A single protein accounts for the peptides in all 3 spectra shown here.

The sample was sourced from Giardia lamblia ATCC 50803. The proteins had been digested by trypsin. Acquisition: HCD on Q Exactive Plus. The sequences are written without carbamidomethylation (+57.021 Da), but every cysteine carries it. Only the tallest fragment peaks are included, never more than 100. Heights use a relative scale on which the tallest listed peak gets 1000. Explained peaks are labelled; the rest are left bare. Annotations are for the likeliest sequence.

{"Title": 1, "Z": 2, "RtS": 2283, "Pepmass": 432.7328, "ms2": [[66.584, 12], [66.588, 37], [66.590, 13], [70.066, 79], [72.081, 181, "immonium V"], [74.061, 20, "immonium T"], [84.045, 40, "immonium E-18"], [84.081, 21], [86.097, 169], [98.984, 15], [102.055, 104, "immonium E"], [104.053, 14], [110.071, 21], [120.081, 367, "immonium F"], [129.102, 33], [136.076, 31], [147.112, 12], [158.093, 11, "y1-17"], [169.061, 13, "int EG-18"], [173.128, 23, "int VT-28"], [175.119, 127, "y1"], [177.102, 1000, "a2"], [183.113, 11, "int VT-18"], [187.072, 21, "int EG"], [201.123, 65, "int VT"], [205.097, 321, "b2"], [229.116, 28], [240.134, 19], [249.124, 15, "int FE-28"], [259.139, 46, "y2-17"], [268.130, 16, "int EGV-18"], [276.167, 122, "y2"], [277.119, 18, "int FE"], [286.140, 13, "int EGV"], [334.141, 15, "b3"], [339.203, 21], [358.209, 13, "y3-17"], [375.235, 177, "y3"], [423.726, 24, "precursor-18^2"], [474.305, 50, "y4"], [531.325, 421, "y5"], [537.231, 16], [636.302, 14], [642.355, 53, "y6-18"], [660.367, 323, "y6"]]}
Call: GFEGVVTR
How sure: secure

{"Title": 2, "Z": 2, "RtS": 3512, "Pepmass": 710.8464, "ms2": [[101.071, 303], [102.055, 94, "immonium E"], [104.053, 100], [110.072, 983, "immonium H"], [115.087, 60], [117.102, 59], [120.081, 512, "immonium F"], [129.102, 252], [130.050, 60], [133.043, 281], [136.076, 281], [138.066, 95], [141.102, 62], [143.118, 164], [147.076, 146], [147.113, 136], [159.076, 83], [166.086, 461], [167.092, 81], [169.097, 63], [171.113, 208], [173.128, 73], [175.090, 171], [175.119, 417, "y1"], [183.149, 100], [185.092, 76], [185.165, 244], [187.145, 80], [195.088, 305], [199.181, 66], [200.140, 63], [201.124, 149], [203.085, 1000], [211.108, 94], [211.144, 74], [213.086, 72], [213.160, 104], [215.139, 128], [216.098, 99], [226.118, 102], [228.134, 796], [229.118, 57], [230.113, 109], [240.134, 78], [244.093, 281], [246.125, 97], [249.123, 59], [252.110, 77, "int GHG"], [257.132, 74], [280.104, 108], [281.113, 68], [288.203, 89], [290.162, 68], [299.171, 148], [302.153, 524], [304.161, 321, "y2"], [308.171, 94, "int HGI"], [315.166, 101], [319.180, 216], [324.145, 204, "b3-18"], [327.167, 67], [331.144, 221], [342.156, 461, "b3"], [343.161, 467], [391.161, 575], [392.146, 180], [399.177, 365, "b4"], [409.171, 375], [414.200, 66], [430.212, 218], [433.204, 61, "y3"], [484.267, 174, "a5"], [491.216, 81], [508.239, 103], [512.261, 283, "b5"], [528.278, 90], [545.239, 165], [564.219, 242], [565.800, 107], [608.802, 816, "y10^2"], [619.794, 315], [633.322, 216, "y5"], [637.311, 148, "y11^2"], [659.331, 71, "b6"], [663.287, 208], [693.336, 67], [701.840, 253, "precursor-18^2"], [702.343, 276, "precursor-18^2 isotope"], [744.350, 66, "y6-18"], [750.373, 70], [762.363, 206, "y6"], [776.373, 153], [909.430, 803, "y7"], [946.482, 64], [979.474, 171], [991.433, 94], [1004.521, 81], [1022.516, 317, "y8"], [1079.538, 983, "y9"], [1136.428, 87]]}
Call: FGHGIFETVEER
How sure: secure

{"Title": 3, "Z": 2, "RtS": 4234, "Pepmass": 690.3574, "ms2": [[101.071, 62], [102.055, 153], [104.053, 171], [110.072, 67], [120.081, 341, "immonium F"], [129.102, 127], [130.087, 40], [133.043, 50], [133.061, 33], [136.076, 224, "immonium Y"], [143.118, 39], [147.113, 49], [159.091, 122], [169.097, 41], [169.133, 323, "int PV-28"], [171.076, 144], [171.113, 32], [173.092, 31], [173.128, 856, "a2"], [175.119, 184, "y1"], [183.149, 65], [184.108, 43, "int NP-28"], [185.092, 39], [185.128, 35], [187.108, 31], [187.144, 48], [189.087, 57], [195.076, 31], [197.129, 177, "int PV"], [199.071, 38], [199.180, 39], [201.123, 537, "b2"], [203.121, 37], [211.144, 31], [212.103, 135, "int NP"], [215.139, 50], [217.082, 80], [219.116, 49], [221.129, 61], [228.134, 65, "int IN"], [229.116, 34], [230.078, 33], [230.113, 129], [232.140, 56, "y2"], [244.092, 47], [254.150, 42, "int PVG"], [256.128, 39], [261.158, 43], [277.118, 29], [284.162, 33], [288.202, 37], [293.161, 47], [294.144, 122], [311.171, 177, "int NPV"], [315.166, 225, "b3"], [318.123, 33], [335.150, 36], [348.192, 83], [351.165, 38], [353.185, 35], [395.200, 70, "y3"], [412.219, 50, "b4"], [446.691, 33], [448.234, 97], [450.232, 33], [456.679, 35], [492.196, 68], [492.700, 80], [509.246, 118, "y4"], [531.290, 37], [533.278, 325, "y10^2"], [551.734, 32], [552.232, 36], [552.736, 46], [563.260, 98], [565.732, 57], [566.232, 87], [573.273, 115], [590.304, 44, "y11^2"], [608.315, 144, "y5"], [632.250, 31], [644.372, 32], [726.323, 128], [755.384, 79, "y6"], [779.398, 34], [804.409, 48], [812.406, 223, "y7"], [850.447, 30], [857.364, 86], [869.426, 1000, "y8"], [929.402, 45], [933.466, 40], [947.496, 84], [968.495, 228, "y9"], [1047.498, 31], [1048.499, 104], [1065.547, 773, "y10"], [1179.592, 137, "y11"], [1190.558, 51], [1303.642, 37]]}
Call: SINPVGGFVNYGR
How sure: secure

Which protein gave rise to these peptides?
Ribosomal protein L3 (GL50803_0016525, A8BRZ3, Giardia intestinalis).

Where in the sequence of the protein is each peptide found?
GFEGVVTR (225-232), SINPVGGFVNYGR (304-316), FGHGIFETVEER (362-373).

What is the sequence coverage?
33 of 379 residues, which is 9%.